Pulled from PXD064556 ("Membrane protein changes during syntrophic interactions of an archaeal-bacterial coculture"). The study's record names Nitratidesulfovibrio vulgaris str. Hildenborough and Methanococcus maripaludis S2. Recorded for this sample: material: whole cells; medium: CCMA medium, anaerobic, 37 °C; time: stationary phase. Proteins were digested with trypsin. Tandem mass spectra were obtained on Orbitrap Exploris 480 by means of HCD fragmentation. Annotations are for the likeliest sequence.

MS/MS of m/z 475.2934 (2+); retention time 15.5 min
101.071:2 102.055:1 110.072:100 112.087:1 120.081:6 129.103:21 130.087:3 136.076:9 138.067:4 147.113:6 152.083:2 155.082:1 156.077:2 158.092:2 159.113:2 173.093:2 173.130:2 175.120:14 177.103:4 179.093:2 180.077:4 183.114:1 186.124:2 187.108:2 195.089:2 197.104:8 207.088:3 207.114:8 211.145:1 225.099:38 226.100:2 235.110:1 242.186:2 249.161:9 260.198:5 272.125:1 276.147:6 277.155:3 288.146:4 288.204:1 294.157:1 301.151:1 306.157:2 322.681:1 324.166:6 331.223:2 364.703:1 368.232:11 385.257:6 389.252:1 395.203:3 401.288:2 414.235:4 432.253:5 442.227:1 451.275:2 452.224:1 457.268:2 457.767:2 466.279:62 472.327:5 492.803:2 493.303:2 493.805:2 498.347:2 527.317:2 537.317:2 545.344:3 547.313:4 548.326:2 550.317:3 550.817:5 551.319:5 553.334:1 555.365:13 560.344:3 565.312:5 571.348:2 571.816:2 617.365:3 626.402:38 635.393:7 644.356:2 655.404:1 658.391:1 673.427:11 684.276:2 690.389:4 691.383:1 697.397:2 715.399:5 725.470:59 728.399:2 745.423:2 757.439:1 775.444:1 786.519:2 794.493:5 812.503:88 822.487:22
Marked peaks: 129.103 = y1-H2O, 130.087 = y1-NH3, 136.076 = Imm-Y, 147.113 = y1, 242.186 = y2-H2O, 249.161 = a2, 260.198 = y2, 277.155 = b2, 414.235 = y4-H2O, 432.253 = y4, 466.279 = parent-H2O 2+, 560.344 = y5, 655.404 = y6-H2O, 673.427 = y6, 690.389 = b6, 786.519 = y7
ID: YILKGDLK (confident)
Modifications: none | Monoisotopic mass: 948.5644 Da | Backbone bonds with an ion: 6 of 7 | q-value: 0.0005 | Taxon: Methanococcus maripaludis | Order taken from the database: G5-D6
Apparently also in the isolation window: HSVAGLPIR (2+), giving 175.120 = y1, 225.099 = b2, 288.204 = y2, 324.166 = b3, 385.257 = y3, 395.203 = b4, 555.365 = y5, 565.312 = b6, 626.402 = y6, 725.470 = y7, 812.503 = y8